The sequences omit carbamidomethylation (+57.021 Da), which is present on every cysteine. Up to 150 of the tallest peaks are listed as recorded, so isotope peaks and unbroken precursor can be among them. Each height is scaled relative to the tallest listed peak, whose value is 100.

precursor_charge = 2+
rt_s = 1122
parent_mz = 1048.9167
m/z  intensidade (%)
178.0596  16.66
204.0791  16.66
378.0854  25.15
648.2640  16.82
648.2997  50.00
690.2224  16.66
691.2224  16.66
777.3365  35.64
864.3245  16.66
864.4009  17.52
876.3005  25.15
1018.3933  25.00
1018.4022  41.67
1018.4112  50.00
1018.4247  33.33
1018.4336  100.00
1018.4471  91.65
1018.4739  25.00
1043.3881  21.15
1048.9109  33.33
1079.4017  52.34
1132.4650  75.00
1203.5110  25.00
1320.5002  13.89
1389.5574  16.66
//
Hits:
- CCGATGTWANPGSEPESCR, probability 90%
Molecular formula: C82H125N27O32S3 | Bond coverage: 7 of 18 | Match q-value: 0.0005 | Measured neutral mass: 2095.819 Da
Annotated peaks:
* 378.0854 = b(3)
* 648.2640 = y(5)
* 690.2224 = b(7)-H2O
* 876.3005 = b(8)-H2O
* 1018.4247 = y(9)
* 1048.9109 = parent 2+
* 1079.4017 = b(10)
* 1132.4650 = y(10)
* 1203.5110 = y(11)
* 1320.5002 = b(13)
* 1389.5574 = y(12)

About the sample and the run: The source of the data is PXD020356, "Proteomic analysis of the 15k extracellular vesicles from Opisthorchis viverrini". The sample analysed here came from Opisthorchis viverrini. 15k EVs trypsin-shaved for surface peptides; sonicated to release cargo; pellet solubilised in Triton X-100/SDS for membrane proteins; SDS-PAGE in-gel digestion; Zip-Tip desalting; nanoLC C18 3-40% acetonitrile gradient; TripleTOF 6600 positive-mode IDA. Conditions of this sample: material: extracellular vesicles pelleting at 15,000 g (microvesicles); extract: EV cargo (luminal) proteins. Protease used: trypsin. The measurements were made on TripleTOF 6600.